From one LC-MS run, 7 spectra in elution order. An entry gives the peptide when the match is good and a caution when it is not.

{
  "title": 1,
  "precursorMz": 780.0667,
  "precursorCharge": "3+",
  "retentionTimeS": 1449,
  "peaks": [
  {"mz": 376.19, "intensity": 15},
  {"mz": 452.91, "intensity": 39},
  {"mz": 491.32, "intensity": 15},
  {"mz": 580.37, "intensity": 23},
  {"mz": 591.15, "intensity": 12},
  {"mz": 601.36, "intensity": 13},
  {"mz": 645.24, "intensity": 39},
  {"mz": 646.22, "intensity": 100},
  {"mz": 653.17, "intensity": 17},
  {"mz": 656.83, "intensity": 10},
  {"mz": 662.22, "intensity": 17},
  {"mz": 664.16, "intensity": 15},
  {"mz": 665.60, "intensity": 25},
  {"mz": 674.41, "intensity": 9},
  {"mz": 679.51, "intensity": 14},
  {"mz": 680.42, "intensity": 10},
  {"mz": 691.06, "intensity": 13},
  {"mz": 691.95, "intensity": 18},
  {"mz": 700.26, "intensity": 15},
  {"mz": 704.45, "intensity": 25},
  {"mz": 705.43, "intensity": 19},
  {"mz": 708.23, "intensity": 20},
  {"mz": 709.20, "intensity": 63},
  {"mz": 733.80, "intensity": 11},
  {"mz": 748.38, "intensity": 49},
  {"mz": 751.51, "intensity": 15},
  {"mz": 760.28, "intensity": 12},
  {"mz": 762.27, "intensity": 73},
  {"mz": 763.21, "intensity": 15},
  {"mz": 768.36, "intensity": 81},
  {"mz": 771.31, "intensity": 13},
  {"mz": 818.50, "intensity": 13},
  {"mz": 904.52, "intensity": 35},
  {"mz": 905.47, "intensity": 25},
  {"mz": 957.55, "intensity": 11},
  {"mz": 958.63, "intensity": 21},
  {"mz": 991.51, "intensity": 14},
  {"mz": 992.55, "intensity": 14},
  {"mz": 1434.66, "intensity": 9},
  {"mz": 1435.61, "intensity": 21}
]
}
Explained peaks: y1 376.19, y6^2 452.91, y2 491.32, b10^2 580.37, b4-NH3 601.36, b12-H2O^2 665.60, b12^2 674.41, y4 679.51, y11^2 691.06, b13-H2O^2 709.20, y6 904.52, y6 M+1 905.47, b8 958.63, y7 991.51, b13 1434.66
Peptide call: (+229.16)-TN(+0.98)ATSPGVNSSTSPQSTDK(+229.16) (confidence 50%); alternatively (+229.16)-TNATSPGVN(+0.98)SSTSPQSTDK(+229.16) (confidence 35%); alternatively none of these (confidence 15%)

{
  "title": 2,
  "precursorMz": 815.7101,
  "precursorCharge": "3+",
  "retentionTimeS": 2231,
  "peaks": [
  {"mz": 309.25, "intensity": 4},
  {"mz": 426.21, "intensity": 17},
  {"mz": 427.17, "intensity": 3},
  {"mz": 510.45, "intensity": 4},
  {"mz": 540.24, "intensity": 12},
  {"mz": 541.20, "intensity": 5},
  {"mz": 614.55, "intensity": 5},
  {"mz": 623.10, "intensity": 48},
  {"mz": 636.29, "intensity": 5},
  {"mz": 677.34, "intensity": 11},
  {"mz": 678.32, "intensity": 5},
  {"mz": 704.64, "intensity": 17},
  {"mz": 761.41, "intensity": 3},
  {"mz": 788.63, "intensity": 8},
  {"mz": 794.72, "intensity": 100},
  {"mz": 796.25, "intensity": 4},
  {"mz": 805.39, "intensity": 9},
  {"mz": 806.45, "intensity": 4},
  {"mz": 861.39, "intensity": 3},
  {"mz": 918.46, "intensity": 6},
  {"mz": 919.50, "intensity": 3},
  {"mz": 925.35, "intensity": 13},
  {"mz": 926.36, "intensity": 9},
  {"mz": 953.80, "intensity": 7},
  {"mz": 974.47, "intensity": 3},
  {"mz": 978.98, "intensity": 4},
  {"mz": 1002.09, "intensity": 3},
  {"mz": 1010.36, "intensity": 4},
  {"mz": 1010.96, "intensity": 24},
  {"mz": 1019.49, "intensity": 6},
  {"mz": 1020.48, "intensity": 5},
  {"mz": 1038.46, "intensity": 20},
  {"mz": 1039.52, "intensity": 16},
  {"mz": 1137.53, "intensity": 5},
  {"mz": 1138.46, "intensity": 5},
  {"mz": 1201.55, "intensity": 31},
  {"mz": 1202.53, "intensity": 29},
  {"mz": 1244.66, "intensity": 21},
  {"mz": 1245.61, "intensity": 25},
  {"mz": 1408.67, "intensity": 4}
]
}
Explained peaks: y4 426.21, y4 M+1 427.17, y9^2 510.45, y5 540.24, y5 M+1 541.20, y11^2 623.10, b4 636.29, y6 677.34, y6 M+1 678.32, y12^2 704.64, b5 796.25, y7 805.39, y7 M+1 806.45, y8 918.46, y8 M+1 919.50, b6 925.35, b6 M+1 926.36, y9 1019.49, b7 1038.46, b7 M+1 1039.52, b8 1201.55, b8 M+1 1202.53, y11 1244.66, b10-H2O 1408.67
Peptide call: (+229.16)-DM(+15.99)GSC(+57.02)EIYPQTIQHNPN(-17.03)GR (confidence 65%); alternatively none of these (confidence 35%)

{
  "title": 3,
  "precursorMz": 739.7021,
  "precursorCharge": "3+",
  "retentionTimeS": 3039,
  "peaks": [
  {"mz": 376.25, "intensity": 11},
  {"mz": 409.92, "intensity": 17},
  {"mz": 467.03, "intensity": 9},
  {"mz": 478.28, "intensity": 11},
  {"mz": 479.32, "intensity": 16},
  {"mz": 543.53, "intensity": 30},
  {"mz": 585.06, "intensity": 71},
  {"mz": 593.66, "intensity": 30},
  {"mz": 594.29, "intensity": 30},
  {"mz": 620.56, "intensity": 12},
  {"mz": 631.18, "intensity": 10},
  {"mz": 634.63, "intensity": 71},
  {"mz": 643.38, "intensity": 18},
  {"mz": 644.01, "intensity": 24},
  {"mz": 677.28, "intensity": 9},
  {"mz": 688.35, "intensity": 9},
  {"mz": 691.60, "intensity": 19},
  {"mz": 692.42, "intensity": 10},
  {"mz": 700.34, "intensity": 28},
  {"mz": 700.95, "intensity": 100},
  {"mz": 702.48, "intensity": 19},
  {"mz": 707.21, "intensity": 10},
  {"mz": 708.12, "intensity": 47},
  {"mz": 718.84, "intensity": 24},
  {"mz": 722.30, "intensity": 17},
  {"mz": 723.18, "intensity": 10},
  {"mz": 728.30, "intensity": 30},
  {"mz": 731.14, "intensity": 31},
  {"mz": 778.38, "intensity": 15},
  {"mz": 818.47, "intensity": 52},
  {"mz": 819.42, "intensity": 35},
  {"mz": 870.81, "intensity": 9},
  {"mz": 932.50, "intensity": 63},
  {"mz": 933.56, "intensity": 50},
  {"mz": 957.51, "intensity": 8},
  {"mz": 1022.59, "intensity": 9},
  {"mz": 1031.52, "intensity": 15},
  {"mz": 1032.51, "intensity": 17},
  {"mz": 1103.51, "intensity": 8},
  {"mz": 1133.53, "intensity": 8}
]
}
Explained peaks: y7^2 409.92, y8^2 467.03, y4 478.28, b7^2 479.32, b8^2 543.53, b9-H2O^2 585.06, b9^2 or y5 593.66, y11^2 or b3 631.18, b10^2 643.38, b4 or y12^2 688.35, b11-H2O^2 691.60, b11^2 700.34, y7 818.47, y7 M+1 819.42, b14^2 870.81, y8 932.50, b7 957.51, y9 1031.52
Peptide call: (+229.16)-HYTGPGDQTVNPQN(+0.98)GFVR (confidence 75%); alternatively (+229.16)-HYTGPGDQTVNPQ(+0.98)NGFVR (confidence 15%)

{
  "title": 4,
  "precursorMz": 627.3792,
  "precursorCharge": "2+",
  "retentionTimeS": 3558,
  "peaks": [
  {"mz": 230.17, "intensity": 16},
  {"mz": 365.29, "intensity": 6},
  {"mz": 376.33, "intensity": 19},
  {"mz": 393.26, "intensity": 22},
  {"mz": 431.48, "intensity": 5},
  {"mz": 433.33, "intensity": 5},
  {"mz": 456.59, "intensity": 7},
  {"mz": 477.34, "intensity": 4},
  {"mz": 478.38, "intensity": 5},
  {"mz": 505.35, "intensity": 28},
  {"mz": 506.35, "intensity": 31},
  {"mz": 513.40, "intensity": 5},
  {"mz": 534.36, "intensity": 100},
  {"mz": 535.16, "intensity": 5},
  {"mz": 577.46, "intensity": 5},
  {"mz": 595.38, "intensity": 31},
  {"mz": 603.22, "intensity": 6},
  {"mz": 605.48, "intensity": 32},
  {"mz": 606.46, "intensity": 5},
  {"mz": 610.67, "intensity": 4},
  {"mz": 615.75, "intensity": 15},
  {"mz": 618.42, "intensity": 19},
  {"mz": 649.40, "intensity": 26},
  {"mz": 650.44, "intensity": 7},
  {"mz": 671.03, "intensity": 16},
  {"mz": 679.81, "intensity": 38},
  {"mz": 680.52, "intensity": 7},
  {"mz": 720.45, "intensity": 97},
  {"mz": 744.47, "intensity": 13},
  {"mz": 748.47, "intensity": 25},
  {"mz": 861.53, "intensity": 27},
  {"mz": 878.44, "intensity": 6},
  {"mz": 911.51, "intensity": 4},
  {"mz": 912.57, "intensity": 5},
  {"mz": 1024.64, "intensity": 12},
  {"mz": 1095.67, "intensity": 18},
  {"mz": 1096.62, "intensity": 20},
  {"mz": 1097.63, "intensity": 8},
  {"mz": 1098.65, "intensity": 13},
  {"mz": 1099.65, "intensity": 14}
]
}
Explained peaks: a1 365.29, y1 376.33, b1 393.26, y6^2 431.48, y2 477.34, a2 478.38, b2 506.35, y3 534.36, a3 577.46, b3 605.48, b3 M+1 606.46, parent-H2O^2 618.42, y4 649.40, y4 M+1 650.44, b4 720.45, y5 748.47, y6 861.53, b6 878.44
Peptide call: (+229.16)-YLVDGTK(+229.16) (confidence 99%)
Modifications: a TMT 6/10/11-plex tag on the N-terminus and a TMT 6/10/11-plex tag on K7
Chemical formula: C52[13C]8H98N10[15N]2O16
Precursor error: +0.4 ppm
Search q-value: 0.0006

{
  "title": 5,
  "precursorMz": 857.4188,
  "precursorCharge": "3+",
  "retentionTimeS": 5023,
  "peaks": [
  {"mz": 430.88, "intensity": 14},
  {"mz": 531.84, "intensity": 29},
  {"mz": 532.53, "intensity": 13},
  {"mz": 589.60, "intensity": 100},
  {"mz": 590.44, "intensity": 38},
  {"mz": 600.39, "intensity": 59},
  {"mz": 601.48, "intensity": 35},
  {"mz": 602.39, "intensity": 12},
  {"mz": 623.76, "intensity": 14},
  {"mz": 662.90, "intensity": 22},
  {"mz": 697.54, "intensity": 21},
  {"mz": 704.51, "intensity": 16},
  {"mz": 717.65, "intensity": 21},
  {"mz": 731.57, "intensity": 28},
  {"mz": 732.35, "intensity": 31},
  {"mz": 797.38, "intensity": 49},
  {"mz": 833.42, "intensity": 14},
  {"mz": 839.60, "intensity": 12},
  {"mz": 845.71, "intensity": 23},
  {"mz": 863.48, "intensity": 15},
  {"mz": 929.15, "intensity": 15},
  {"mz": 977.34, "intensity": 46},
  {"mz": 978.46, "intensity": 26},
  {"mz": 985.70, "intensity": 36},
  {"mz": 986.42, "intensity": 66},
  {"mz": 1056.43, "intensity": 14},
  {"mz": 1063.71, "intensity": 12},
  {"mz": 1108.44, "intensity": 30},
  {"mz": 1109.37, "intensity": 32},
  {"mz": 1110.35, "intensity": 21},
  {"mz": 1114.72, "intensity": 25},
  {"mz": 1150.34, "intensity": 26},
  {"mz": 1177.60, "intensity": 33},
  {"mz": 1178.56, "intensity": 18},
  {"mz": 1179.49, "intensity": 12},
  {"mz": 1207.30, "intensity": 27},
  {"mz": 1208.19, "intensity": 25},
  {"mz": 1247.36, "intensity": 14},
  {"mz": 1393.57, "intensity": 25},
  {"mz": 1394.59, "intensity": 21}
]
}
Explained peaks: b4^2 430.88, b6^2 or b10^3 531.84, b7^2 589.60, y6 600.39, y11^2 623.76, b8^2 662.90, b3 or b9^2 731.57, b10^2 797.38, y9 977.34, y9 M+1 978.46, b13^2 985.70, y10 1108.44, b7 1177.60, b7 M+1 1178.56
Peptide call: (+229.16)-SK(+229.16)GESDDFHMDFDSAVAPR via the M+1 peak (confidence 90%)
Modifications: a TMT 6/10/11-plex tag on the N-terminus and a TMT 6/10/11-plex tag on K2
Chemical formula: C105[13C]8H171N27[15N]2O37S
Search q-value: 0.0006

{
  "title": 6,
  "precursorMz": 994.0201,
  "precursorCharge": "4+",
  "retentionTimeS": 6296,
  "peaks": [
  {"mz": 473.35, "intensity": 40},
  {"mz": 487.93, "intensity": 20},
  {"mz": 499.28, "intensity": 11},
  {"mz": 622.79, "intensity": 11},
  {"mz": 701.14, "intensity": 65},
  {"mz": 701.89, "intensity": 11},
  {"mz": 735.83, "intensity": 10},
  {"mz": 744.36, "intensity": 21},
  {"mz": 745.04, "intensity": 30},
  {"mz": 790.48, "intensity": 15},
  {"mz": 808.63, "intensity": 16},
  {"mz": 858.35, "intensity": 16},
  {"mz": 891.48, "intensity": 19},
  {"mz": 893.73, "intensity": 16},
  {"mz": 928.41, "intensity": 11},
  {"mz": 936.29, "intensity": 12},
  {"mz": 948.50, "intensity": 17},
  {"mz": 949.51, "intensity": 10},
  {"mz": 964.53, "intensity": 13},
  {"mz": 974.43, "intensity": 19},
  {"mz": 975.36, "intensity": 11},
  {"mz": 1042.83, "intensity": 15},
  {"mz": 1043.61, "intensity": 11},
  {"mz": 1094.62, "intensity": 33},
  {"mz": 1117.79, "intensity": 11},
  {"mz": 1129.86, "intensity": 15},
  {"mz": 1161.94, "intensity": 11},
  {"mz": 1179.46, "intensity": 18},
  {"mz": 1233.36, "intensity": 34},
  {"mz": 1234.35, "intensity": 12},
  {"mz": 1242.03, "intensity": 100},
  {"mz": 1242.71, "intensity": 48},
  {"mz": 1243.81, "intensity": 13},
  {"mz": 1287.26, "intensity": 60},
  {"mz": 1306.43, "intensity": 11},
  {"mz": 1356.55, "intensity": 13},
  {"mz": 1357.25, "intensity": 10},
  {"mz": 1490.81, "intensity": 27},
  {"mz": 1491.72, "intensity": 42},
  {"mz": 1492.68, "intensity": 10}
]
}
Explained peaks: y2 473.35, y11^2 701.14, y12^2 744.36, b6 790.48, y13^2 808.63, b7 891.48, y15^2 893.73, b17-H2O^2 936.29, b18-H2O^2 or a8 964.53, b8-H2O 974.43, b8-H2O M+1 975.36, b20^2 1094.62, b22^2 1179.46, y22-H2O^2 1233.36, y22^2 1242.03, b24^2 1287.26, y23^2 1306.43, y24^2 1356.55, b13 1490.81, y27^2 1491.72
Peptide call: (+229.16)-STPSTSTTPTATQPTSLGQ(+0.98)LAVQSPGQSNQTTNPK(+229.16) (confidence 35%); alternatively (+229.16)-STPSTSTTPTATQPTSLGQLAVQSPGQSNQTTNPK(+229.16) via the M+1 peak (confidence 25%); alternatively (+229.16)-STPSTSTTPTATQPTSLGQLAVQSPGQSNQTTN(+0.98)PK(+229.16) (confidence 10%); alternatively (+229.16)-STPSTSTTPTATQ(+0.98)PTSLGQLAVQSPGQSNQTTNPK(+229.16) (confidence 10%); alternatively none of these (confidence 20%)

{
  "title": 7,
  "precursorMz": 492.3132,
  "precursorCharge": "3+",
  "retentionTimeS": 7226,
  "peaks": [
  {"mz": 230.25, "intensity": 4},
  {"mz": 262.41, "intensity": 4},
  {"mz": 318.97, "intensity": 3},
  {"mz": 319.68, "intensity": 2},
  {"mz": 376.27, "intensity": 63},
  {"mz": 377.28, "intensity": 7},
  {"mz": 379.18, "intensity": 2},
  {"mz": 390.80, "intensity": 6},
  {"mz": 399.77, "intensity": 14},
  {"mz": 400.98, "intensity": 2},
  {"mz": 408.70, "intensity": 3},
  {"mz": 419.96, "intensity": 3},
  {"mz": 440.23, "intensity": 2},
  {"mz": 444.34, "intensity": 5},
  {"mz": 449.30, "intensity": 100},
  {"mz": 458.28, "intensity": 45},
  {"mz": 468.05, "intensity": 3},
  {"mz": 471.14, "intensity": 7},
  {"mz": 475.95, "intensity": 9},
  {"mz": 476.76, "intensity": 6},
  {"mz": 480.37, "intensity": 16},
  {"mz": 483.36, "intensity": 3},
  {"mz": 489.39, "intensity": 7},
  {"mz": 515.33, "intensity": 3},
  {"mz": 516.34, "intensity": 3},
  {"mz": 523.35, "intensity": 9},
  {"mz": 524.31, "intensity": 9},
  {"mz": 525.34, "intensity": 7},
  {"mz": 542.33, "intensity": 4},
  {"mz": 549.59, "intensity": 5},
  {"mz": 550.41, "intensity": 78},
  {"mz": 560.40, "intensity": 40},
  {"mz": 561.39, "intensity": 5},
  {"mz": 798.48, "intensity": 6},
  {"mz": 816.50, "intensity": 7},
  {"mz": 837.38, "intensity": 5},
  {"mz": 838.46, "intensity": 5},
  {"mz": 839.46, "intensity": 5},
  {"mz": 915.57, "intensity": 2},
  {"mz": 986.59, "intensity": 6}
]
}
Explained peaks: y1 376.27, y1 M+1 377.28, b6-H2O^2 399.77, b2 444.34, b7-H2O^2 449.30, b7^2 458.28, b3-H2O 483.36, y2 489.39, y8^2 516.34, b9^2 550.41, y3 560.40, y3 M+1 561.39, b6-H2O 798.48, b6 816.50, b7 915.57, b8 986.59
Peptide call: (+229.16)-VN(+0.98)GLTTVALK(+229.16) (confidence 95%)
Modifications: a TMT 6/10/11-plex tag on the N-terminus, deamidation on N2 and a TMT 6/10/11-plex tag on K10
Chemical formula: C61[13C]8H121N13[15N]2O19
Precursor error: +0.4 ppm
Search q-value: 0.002

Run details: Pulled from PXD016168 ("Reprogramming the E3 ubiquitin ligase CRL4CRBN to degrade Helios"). The sample originates from Homo sapiens. Sample conditions: run type: fraction series; strain: Jurkat; material: cells; health: T-cell acute lymphoblastic leukemia cell line; time: 4 hours; tmt channels: vehicle (DMSO) x3, ALV1 1 µM, ALV2 1 µM; fraction: 7. The proteins were cleaved with trypsin. The instrument in this experiment was Orbitrap Fusion Lumos; ions were fragmented by CID. MS2 resolution: low (0.5 m/z tolerance).